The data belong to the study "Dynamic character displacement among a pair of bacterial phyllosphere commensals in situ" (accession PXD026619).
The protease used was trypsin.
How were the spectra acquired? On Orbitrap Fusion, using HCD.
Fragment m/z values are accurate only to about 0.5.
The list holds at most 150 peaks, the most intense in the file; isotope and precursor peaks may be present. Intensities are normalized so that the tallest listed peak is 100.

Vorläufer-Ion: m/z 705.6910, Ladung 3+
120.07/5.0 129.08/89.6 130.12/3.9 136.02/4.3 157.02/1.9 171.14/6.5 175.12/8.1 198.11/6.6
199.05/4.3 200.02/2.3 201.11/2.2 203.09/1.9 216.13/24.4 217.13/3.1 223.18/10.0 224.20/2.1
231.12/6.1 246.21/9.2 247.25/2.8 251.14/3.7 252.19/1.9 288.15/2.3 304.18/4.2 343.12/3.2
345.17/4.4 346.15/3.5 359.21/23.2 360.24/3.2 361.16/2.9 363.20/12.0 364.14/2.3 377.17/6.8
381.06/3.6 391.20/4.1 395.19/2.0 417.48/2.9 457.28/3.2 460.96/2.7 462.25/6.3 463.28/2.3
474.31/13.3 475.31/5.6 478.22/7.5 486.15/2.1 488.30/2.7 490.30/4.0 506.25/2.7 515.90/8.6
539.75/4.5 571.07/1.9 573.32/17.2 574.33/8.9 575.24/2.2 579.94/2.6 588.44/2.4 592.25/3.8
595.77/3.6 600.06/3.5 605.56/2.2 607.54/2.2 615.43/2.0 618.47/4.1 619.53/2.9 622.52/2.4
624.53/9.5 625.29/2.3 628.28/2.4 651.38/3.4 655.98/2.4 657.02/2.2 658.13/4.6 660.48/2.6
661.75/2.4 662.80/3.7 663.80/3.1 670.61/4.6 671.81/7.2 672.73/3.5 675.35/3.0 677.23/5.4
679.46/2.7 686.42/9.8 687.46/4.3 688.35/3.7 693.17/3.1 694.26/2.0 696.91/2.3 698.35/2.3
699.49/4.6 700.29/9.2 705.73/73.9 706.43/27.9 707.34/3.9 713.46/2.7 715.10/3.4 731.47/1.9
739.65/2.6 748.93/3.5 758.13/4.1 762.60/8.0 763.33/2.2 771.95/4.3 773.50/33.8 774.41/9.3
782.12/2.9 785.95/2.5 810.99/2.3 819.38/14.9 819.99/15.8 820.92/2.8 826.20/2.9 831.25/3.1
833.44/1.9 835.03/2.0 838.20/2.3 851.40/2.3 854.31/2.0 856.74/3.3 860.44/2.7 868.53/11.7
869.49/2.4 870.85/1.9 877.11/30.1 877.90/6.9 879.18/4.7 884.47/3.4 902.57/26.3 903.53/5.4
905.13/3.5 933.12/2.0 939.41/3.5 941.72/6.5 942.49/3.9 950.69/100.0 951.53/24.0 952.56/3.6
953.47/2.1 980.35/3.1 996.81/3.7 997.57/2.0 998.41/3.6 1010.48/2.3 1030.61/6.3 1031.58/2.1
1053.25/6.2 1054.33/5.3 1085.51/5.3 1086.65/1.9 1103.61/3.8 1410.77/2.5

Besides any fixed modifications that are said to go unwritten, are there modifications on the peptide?
Yes, this peptide has carbamidomethylation on C9.

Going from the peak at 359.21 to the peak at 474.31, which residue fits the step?
The step is 115.10; aspartate (D) has residue mass 115.03 and matches it.

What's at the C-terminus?
Arginine, R.

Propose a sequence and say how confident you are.
SKFDNLYGC[Carbamidomethyl]KESLVDAIR - secure, 99%

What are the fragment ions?
120.07 -> immonium F | 136.02 -> immonium Y | 175.12 -> y1 | 198.11 -> b2-18 | 216.13 -> b2 | 288.15 -> y2 | 345.17 -> b3-18 | 359.21 -> y3 | 360.24 -> y3 iso1 | 363.20 -> b3 | 364.14 -> b3 iso1 | 474.31 -> y4 | 475.31 -> y4 iso1 | 478.22 -> b4 | 515.90 -> y9^2 | 573.32 -> y5 | 592.25 -> b5 | 595.77 -> y10^2 | 624.53 -> y11^2 | 671.81 -> b11^2 | 686.42 -> y6 | 687.46 -> y6 iso1 | 762.60 -> y13^2 | 773.50 -> y7 | 774.41 -> y7 iso1 | 819.38 -> y14^2 | 851.40 -> b7-17 | 877.11 -> y15^2 | 884.47 -> y8-18 | 902.57 -> y8 | 903.53 -> y8 iso1 | 950.69 -> y16^2 | 1030.61 -> y9 | 1031.58 -> y9 iso1 | 1085.51 -> b9 | 1086.65 -> b9 iso1 | 1410.77 -> y12

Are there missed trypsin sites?
The enzyme failed to cut after K2 and K10, giving a count of 2.

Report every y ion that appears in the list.
y1, y2, y3, y4, y5, y6, y7, y8, y9, y10, y11, y12, y13, y14, y15 and y16.

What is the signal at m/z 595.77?
That peak, m/z 595.77, is y10^2: the last 10 residues (CKESLVDAIR), charge 2+.